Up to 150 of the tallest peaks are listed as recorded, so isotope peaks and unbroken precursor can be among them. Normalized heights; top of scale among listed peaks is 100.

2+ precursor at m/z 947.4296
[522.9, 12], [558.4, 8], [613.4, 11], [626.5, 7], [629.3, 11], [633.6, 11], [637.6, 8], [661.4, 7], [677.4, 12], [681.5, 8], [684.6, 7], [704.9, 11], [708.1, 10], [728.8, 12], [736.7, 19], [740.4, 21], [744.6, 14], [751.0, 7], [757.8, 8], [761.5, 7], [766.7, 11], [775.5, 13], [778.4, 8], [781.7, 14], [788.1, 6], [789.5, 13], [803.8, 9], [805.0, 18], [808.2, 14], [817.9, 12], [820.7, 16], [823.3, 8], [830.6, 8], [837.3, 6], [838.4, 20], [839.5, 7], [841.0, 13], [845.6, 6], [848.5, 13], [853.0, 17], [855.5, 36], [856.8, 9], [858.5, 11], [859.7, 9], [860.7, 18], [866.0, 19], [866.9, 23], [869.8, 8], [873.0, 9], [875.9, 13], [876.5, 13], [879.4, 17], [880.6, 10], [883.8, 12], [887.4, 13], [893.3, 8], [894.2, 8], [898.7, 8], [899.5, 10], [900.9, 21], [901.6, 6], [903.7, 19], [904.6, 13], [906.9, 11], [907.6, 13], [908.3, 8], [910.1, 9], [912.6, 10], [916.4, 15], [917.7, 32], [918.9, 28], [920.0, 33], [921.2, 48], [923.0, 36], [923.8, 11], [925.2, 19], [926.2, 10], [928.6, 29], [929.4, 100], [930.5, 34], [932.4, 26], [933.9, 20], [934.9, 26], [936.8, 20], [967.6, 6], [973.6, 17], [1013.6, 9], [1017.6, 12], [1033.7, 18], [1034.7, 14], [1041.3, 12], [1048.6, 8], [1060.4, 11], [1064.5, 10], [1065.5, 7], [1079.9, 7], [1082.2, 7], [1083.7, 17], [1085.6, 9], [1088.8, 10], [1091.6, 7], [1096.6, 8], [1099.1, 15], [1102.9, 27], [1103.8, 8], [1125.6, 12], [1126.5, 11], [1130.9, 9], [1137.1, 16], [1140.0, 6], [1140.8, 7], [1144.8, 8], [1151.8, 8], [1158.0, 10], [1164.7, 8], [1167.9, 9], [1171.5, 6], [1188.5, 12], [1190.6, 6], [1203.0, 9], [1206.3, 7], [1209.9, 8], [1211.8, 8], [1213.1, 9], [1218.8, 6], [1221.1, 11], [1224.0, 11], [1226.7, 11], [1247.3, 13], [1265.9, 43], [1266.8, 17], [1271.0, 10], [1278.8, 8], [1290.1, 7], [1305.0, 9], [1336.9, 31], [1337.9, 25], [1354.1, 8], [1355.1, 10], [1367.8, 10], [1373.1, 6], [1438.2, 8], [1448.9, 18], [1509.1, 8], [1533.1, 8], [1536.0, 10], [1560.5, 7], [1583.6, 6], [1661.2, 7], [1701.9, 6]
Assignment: ADANWAYEIADDLSDPK 99%
Mods: none
Calculated monoisotopic mass: 1892.8428 Da
Mass error: +1.0 ppm
Bonds covered: 8 of 16
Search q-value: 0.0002
Measured neutral mass: 1892.845 Da
Stretches of unproven order: A1-W5, D11-L13, D15-K17
Annotated peaks: b5 = 558.4, b6 = 629.3, b7-NH3 = 775.5, y7 = 789.5, y8 = 860.7, y9 = 973.6, b9-NH3 = 1017.6, b10-NH3 = 1088.8, y10 = 1102.9, y10 M+1 = 1103.8, y11 = 1265.9, y11 M+1 = 1266.8, y12 = 1336.9, y12 M+1 = 1337.9, b13 = 1448.9, b14 = 1536.0

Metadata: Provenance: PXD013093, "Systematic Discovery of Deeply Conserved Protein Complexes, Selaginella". Organism: Selaginella moellendorffii. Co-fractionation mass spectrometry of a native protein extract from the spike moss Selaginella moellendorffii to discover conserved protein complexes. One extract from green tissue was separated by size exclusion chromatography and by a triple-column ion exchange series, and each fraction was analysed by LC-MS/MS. Sample conditions: run type: fraction series; material: green tissue; extract: native protein extract, size exclusion chromatography; fraction: SEC fraction 03. Cleavage enzyme: trypsin. The instrument used was Orbitrap Fusion Lumos. Fragment m/z values are accurate only to about 0.5.